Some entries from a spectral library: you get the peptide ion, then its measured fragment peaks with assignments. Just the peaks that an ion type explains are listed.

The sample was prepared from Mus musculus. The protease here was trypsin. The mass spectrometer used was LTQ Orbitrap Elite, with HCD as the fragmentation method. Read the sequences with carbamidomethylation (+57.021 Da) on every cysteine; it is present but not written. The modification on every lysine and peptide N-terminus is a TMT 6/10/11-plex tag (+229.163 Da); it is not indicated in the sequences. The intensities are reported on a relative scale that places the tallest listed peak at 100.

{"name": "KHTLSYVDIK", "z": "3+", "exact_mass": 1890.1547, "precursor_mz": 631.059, "mz": [110.072,136.075,223.107,230.170,239.115,251.102,294.217,362.747,376.276,404.266,413.271,460.811,469.815,489.361,504.323,513.330,559.434,585.854,587.433,594.860,604.388,644.396,692.906,696.496,701.911,703.457,724.497,866.529,953.548,1007.632,1066.636,1167.696,1304.748,1402.816], "int": [17,9,5,100,6,5,11,28,53,7,46,4,29,65,19,36,5,10,14,12,30,7,5,5,33,18,4,10,20,4,6,6,7,5], "assignment": ["imm. H","imm. Y","int. SY-28","whole tag","int. HT","int. SY","b1^2","b2^2","y1","b3-18^2","b3^2","b4-18^2","b4^2","y2","b5-18^2","b5^2","a1","b6-18^2","b1","b6^2","y3","b7^2","b8-18^2","a2","b8^2","y4","b2","y5","y6","b5-18","y7","y8","y9","b8"]}
Probability correct: 0.99

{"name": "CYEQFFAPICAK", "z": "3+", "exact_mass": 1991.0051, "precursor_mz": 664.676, "mz": [102.055,120.081,136.076,230.170,362.206,371.174,376.276,390.201,409.243,430.285,447.312,553.268,607.344,654.318,682.305,720.435,810.364,817.479,888.519,957.432,1104.504], "int": [2,100,18,42,6,6,42,21,6,71,37,20,70,6,40,12,73,37,10,44,14], "assignment": ["imm. E","imm. F","imm. Y","whole tag","a1","int. PIC","y1","b1","y5^2","y2-17","y2","b2","y3","a3","b3","y4","b4","y5","y6","b5","b6"]}
Probability correct: 0.99

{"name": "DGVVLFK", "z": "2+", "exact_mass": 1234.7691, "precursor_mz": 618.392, "mz": [120.081,230.170,345.197,374.224,376.276,402.218,473.293,501.289,523.347,600.355,636.431,713.441,735.493,834.570,860.509,891.585], "int": [7,100,59,9,69,30,10,14,12,12,7,11,5,4,25,35], "assignment": ["imm. F","whole tag","b1","a2","y1","b2","a3","b3","y2","b4","y3","b5","y4","y5","b6","y6"]}
Probability correct: 0.99

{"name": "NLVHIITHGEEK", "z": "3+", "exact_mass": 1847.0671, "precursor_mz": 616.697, "mz": [110.071,230.170,344.214,347.215,376.274,403.758,414.724,457.298,502.308,505.319,556.366,691.386,693.428,806.516,929.488], "int": [81,25,18,42,15,24,26,46,13,24,100,53,36,18,18], "assignment": ["imm. H","whole tag","b1","b4^2","y1","b5^2","y5^2","b2","b7-17^2","y2","b3","y4","b4","b5","y6"]}
Probability correct: 0.99

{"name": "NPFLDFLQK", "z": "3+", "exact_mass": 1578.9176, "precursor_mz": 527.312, "mz": [101.071,120.081,217.134,229.119,230.170,235.108,242.152,244.157,245.129,252.670,263.104,316.219,344.213,359.247,376.276,441.265,473.240,486.321,487.308,504.335,560.339,571.304,588.336,600.395,617.418,673.423,701.417,764.490,799.417,816.445,879.514,935.521,963.517], "int": [2,81,3,3,48,9,1,6,4,1,3,7,84,2,100,12,5,8,27,70,12,2,34,1,19,3,13,3,3,93,3,6,8], "assignment": ["imm. Q","imm. F","int. PF-28","int. LD","whole tag","int. DF-28","int. LQ","y2-17^2","int. PF","y2^2","int. DF","a1","b1","y1-17","y1","b2","int. PFLD","y2-18","y2-17","y2","a3","b3-17","b3","y3-17","y3","a4","b4","y4","b5-17","b5","y5","a6","b6"]}
Probability correct: 0.99